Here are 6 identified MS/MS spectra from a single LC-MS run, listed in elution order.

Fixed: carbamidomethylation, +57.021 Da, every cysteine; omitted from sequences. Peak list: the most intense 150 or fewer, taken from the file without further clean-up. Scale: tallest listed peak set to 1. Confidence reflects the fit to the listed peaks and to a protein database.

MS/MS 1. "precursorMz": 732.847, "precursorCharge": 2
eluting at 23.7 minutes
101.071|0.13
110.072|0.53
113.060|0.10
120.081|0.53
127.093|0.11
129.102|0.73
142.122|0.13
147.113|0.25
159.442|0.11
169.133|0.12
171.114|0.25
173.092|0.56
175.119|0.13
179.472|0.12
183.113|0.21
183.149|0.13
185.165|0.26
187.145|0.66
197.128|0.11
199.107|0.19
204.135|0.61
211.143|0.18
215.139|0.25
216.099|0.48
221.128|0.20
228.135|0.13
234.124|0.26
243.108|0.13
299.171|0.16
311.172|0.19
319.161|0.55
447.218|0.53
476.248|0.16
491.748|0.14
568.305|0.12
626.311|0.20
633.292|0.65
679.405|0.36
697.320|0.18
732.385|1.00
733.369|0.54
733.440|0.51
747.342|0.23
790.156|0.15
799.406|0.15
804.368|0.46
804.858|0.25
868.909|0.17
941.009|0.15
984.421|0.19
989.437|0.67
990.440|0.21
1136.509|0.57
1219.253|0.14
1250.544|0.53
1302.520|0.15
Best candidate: ITNFNQNWQDGK (99%)
Marked peaks: y1 +K (147.11), y2 +G (204.14), y3 +D (319.16), y4 +Q (447.22), y5 +W (633.29), y6 +N (747.34), y8 +NQ (989.44), y9 +F (1136.51), y10 +N (1250.54), b2 +IT (215.14), b4 +NF (476.25), y1-H2O (129.10), b2-H2O (197.13), b3-H2O (311.17), a2 (187.15), internal TN (216.10), internal NQ (243.11), immonium Q (101.07), immonium F (120.08), y8 M+1 (990.44)

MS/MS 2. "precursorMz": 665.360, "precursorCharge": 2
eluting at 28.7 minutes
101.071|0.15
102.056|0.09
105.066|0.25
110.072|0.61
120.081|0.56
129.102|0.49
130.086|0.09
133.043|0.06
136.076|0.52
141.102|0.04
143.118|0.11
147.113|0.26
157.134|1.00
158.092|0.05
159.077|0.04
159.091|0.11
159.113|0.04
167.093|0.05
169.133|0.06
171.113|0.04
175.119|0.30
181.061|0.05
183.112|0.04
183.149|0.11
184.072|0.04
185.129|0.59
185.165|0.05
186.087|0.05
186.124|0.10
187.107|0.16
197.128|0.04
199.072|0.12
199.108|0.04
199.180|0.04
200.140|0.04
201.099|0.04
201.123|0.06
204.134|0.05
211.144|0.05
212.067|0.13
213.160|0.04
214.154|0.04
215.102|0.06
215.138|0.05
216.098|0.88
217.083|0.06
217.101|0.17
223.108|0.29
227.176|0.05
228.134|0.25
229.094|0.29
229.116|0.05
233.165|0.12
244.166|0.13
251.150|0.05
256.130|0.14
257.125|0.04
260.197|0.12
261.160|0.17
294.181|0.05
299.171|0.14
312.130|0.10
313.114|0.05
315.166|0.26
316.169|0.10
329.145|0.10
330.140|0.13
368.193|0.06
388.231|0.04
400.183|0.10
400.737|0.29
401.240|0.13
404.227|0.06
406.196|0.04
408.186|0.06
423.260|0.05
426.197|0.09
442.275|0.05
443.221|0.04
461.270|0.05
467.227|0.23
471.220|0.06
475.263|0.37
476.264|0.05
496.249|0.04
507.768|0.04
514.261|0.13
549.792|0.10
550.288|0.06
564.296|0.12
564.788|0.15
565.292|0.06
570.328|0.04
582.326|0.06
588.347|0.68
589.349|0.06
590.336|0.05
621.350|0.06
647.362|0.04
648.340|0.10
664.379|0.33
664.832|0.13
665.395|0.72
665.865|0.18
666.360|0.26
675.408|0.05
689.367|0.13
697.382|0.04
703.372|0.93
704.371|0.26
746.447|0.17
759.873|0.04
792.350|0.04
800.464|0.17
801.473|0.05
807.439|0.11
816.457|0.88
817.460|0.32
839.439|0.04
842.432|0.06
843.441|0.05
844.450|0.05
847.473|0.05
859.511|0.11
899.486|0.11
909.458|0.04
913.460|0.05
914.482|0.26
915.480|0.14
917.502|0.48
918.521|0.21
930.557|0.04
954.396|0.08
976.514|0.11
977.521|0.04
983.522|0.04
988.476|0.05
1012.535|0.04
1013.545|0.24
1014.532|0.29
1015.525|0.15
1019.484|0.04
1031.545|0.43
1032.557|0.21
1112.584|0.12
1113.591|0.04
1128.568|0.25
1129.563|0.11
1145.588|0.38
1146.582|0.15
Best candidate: ALNNTLDLSNVR (99%)
Marked peaks: y1 +R (175.12), y3 +NV (388.23), y4 +S (475.26), y5 +L (588.35), y6 +D (703.37), y7 +L (816.46), y8 +T (917.50), y9 +N (1031.55), y10 +N (1145.59), b2 +AL (185.13), b3 +N (299.17), b5 +NT (514.26), y1-NH3 (158.09), y8-H2O (899.49), y9-H2O (1013.55), y9-NH3²⁺ (507.77), y10-NH3 (1128.57), y10-H2O²⁺ (564.30), y10-NH3²⁺ (564.79), b5-H2O (496.25), a2 (157.13), internal LS-H2O (183.11), internal TL-H2O (197.13), internal LN-CO (200.14), internal NN-CO (201.10), internal LS (201.12), internal TL (215.14), internal NT (216.10), internal LN (228.13), internal NN (229.09), internal LD (229.12), internal NNT-H2O (312.13), internal LSN (315.17), internal NNT (330.14), internal LNNT (443.22), internal NT M+1 (217.10), internal LSN M+1 (316.17), y4 M+1 (476.26), y10-NH3²⁺ M+1 (565.29), y5 M+1 (589.35), y6 M+1 (704.37), y7 M+1 (817.46), y9 M+1 (1032.56), y10-NH3 M+1 (1129.56), y10 M+1 (1146.58)

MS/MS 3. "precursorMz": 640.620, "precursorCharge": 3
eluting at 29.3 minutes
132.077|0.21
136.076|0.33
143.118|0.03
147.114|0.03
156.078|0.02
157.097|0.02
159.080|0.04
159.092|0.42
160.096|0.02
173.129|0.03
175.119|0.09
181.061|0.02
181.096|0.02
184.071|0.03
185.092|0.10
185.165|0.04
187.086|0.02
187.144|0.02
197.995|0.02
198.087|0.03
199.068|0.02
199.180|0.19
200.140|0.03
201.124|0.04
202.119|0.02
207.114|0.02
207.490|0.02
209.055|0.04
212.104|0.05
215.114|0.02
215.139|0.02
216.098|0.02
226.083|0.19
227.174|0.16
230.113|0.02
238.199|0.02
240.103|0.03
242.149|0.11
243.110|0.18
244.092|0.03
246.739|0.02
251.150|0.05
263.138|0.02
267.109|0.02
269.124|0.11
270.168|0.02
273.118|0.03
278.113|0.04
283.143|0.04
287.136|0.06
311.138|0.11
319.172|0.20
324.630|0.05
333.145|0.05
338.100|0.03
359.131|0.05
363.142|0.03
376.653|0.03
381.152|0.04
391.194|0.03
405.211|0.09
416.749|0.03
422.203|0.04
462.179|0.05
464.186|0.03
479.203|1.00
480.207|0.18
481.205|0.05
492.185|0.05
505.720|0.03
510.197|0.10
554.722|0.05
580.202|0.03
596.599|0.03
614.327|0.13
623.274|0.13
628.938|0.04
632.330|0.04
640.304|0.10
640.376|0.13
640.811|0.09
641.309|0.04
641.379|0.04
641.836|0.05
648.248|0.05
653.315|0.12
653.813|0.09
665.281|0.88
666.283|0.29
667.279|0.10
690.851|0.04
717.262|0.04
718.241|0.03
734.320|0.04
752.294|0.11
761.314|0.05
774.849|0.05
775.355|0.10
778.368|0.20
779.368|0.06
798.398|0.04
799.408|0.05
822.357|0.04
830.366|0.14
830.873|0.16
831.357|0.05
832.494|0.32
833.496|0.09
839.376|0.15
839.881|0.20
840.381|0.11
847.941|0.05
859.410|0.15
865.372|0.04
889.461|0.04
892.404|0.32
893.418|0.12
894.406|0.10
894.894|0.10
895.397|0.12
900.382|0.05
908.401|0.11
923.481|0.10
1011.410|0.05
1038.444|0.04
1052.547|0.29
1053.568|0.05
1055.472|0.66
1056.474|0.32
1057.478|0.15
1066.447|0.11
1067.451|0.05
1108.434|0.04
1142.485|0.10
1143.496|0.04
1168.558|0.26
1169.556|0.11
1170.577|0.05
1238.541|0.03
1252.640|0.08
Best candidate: NQENEHIYNLWCSGR (99%)
Marked peaks: y1 +R (175.12), y3 +SG (319.17), y4 +C (479.20), y4²⁺ (240.10), y5 +W (665.28), y5²⁺ (333.15), y6 +L (778.37), y7 +N (892.40), y8 +Y (1055.47), y9 +I (1168.56), y10²⁺ +H (653.32), y12²⁺ +NE (774.85), y13²⁺ +E (839.38), b2 +NQ (243.11), b6 (752.29), b6²⁺ (376.65), b7 +I (865.37), b9 +YN (1142.49), y4-NH3 (462.18), y5-NH3 (648.25), y5-NH3²⁺ (324.63), y8-NH3 (1038.44), y13-H2O²⁺ (830.37), y14-H2O²⁺ (894.41), y14-NH3²⁺ (894.89), b2-NH3 (226.08), b8-NH3 (1011.41), b8-H2O²⁺ (505.72), b10-NH3 (1238.54), a2 (215.11), internal EN-CO (216.10), internal EN (244.09), internal HI (251.15), internal EH (267.11), internal YN (278.11), internal NEH-H2O (363.14), internal NEH (381.15), internal IYN (391.19), internal ENEH (510.20), immonium Y (136.08), immonium W (159.09), immonium W M+1 (160.10), y4 M+1 (480.21), y10²⁺ M+1 (653.81), y5 M+1 (666.28), y6 M+1 (779.37), y13-H2O²⁺ M+1 (830.87), y13²⁺ M+1 (839.88), y13²⁺ M+2 (840.38), y14-NH3²⁺ M+1 (895.40), y8 M+1 (1056.47), y8 M+2 (1057.48), b9 M+1 (1143.50), y9 M+1 (1169.56)

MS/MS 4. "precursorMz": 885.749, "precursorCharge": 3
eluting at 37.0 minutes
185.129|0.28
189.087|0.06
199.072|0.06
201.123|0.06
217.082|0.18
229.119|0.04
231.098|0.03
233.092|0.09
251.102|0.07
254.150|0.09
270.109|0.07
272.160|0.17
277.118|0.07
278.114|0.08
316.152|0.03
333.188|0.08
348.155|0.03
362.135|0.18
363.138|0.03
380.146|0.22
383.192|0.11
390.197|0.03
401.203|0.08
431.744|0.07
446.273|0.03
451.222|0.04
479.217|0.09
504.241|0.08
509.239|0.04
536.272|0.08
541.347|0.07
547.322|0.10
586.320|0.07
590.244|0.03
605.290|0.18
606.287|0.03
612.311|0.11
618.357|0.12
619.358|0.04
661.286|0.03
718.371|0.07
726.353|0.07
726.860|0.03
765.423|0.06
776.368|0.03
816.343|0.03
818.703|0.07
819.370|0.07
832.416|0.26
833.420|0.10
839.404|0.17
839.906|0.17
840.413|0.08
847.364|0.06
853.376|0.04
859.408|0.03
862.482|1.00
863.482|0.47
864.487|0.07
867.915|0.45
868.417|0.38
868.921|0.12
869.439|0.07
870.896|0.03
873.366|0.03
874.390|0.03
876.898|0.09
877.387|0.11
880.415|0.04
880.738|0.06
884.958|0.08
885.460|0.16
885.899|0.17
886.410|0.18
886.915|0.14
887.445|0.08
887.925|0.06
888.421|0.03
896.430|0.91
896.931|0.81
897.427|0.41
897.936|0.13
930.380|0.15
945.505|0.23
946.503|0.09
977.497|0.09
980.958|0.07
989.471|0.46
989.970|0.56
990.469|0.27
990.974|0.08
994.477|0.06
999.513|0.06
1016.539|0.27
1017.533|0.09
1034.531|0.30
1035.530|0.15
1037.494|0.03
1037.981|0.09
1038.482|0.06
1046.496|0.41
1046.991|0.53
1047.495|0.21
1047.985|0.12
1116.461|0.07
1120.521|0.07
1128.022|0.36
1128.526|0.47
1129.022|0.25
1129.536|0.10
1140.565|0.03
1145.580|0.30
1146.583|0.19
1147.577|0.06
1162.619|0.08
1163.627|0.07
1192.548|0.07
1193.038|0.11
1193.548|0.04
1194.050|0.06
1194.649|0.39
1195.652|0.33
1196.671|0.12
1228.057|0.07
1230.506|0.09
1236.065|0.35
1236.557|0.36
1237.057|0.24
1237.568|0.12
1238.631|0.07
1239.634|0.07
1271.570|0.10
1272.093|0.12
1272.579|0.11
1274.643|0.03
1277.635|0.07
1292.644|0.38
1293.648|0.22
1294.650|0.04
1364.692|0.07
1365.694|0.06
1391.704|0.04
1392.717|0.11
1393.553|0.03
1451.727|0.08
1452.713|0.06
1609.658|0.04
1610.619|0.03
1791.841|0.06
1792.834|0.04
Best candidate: LASEYNWGGPESSDKGDPFATLSAR (99%)
Marked peaks: y3 +SAR (333.19), y4 +L (446.27), y5 +T (547.32), y6 +A (618.36), y7 +F (765.42), y8 +P (862.48), y8²⁺ (431.74), y9 +D (977.50), y10 +G (1034.53), y11 +K (1162.62), y12 +D (1277.64), y13 +S (1364.69), y14 +S (1451.73), y14²⁺ (726.35), y16²⁺ +PE (839.40), y17²⁺ +G (867.92), y18 +G (1791.84), y18²⁺ (896.43), y19²⁺ +W (989.47), y20²⁺ +N (1046.50), y21²⁺ +Y (1128.02), y22²⁺ +E (1192.55), y23²⁺ +S (1236.07), y24²⁺ +A (1271.57), b2 +LA (185.13), b3 +S (272.16), b4 +E (401.20), y11-NH3 (1145.58), y17-NH3²⁺ (859.41), y19-NH3²⁺ (980.96), y20-H2O²⁺ (1037.49), y20-NH3²⁺ (1037.98), b3-H2O (254.15), b4-H2O (383.19), b6-NH3 (661.29), b7-NH3 (847.36), internal SE-CO (189.09), internal SE-H2O (199.07), internal LS (201.12), internal SE (217.08), internal GDP (270.11), internal YN (278.11), y6 M+1 (619.36), y14²⁺ M+1 (726.86), y16²⁺ M+1 (839.91), y16²⁺ M+2 (840.41), y8 M+1 (863.48), y8 M+2 (864.49), y17²⁺ M+1 (868.42), y17²⁺ M+2 (868.92), y18²⁺ M+1 (896.93), y18²⁺ M+2 (897.43), y18²⁺ M+3 (897.94), y19²⁺ M+1 (989.97), y19²⁺ M+2 (990.47), y19²⁺ M+3 (990.97), y10 M+1 (1035.53), y20-NH3²⁺ M+1 (1038.48), y20²⁺ M+1 (1046.99), y20²⁺ M+2 (1047.50), y21²⁺ M+1 (1128.53), y21²⁺ M+2 (1129.02), y11-NH3 M+1 (1146.58), y11 M+1 (1163.63), y23²⁺ M+1 (1236.56), y23²⁺ M+2 (1237.06), y23²⁺ M+3 (1237.57), y13 M+1 (1365.69), y18 M+1 (1792.83)
Likely also present: YSEVFEAINITNNEK/2 at m/z 885.93, with b2 (251.10), b3 (380.15), y3 (390.20), b4 (479.22), y4 (504.24), y5 (605.29), y6 (718.37), y7 (832.42), y8 (945.51), y9 (1016.54), y11 (1292.64)

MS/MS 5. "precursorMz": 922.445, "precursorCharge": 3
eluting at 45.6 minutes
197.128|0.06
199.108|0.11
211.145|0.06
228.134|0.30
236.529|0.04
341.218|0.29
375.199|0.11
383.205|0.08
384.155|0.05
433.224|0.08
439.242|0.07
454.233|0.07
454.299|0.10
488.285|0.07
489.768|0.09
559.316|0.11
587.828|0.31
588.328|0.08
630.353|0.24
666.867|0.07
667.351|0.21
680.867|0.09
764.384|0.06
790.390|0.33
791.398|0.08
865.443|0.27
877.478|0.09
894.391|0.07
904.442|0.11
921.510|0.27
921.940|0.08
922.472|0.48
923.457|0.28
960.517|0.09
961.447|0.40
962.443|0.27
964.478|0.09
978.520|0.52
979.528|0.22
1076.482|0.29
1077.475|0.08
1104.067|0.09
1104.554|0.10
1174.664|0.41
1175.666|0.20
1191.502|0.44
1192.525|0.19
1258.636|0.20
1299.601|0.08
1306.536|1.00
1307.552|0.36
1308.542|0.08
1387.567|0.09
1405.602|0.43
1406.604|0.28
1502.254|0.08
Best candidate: TPLSDTLHLPVWVDN[Deamidated]DGNCAALAER (99%)
Marked peaks: y3 +AER (375.20), y4 +L (488.29), y5 +A (559.32), y6 +A (630.35), y7 +C (790.39), y8 +N (904.44), y9 +G (961.45), y10 +D (1076.48), y11 +N[Deamidated] (1191.50), y12 +D (1306.54), y13 +V (1405.60), y16²⁺ +PVW (894.39), b2 +TP (199.11), b8 (865.44), b8²⁺ (433.22), b9 +L (978.52), b9²⁺ (489.77), b11 +PV (1174.66), b11²⁺ (587.83), b12²⁺ +W (680.87), b9-H2O (960.52), internal PV (197.13), internal PL (211.15), internal PVW (383.21), b11²⁺ M+1 (588.33), y7 M+1 (791.40), y9 M+1 (962.44), b9 M+1 (979.53), b11 M+1 (1175.67), y13 M+1 (1406.60)

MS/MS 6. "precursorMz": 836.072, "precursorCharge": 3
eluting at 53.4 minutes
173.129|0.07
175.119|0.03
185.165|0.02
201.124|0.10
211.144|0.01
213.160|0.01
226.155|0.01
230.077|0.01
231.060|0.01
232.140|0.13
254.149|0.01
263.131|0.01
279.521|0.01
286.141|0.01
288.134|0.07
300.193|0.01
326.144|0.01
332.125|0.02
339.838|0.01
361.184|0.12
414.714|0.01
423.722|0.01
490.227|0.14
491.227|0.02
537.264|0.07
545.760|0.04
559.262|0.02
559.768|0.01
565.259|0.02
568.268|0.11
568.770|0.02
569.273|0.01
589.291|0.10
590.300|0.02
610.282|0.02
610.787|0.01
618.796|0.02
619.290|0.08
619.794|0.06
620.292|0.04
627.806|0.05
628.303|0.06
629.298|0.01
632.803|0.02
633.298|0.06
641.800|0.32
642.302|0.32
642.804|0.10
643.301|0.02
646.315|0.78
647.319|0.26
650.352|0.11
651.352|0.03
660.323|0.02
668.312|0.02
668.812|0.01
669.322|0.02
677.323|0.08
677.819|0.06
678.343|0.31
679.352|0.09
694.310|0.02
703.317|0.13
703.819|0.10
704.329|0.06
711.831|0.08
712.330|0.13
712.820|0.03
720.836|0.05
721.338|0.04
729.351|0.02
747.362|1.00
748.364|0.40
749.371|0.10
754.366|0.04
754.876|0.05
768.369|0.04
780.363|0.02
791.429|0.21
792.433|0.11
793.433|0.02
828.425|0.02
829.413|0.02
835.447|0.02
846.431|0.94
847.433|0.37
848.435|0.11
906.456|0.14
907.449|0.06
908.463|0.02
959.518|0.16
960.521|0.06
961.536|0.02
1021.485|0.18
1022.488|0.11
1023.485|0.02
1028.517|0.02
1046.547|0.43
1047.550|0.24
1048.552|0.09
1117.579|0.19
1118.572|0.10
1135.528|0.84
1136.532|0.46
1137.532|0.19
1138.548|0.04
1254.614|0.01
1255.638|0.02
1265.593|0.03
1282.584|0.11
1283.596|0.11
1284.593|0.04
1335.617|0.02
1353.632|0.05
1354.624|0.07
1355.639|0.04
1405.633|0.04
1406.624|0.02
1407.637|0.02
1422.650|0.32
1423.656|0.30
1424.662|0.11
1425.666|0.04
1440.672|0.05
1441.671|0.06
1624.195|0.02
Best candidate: [Acetyl]-QAADMILLDDNFASIVTGVEEGR (90%)
Marked peaks: y1 +R (175.12), y2 +G (232.14), y3 +E (361.18), y4 +E (490.23), y5 +V (589.29), y6 +G (646.32), y7 +T (747.36), y8 +V (846.43), y8²⁺ (423.72), y9 +I (959.52), y10 +S (1046.55), y11 +A (1117.58), y5-H2O²⁺ (286.14), y6-H2O (628.30), y6-NH3 (629.30), y7-H2O (729.35), y8-H2O (828.43), y8-NH3 (829.41), y8-H2O²⁺ (414.71), b7-NH3 (768.37), internal SI-CO (173.13), internal IV-CO (185.17), internal SI (201.12), internal IV (213.16), internal DN (230.08), internal DD (231.06), internal SIV (300.19), y4 M+1 (491.23), y5 M+1 (590.30), y6 M+1 (647.32), y7 M+1 (748.36), y7 M+2 (749.37), y8 M+1 (847.43), y8 M+2 (848.44), y9 M+1 (960.52), y10 M+1 (1047.55), y10 M+2 (1048.55)

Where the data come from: The sample analysed here came from Homo sapiens. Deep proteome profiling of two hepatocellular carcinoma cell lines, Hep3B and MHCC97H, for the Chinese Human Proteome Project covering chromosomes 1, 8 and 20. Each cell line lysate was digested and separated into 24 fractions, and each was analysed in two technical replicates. Sample conditions: run type: fraction series; strain: MHCC97H; material: cells; health: hepatocellular carcinoma; method: Q Exactive, data-dependent LC-MS/MS; fraction: fraction 7. Fragmented using HCD.